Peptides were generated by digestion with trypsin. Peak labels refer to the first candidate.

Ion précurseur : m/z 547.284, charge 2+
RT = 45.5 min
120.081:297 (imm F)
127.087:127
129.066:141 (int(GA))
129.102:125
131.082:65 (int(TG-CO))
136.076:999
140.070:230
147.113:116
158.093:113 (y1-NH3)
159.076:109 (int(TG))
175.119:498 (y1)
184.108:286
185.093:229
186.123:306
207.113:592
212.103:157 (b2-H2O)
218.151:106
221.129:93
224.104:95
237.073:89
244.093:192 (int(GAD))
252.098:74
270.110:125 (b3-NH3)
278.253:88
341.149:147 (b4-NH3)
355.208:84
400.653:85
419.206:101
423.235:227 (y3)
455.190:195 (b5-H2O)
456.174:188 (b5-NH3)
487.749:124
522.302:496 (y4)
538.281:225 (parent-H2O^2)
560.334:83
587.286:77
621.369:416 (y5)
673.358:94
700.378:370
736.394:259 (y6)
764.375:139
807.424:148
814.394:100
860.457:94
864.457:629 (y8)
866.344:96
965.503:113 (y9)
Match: QTGADVVTFR
Assignment confidence: confident, 99%
Monoisotopic mass: 1092.5564 Da
Backbone bonds with an ion: 7 of 9
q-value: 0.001
Source protein: anthranilate phosphoribosyltransferase (PTSG_06343, F2UCM6)
Location: 1157-1166
Neutral mass: 1092.553 Da
Order taken from the database: G3-A4, T8-F9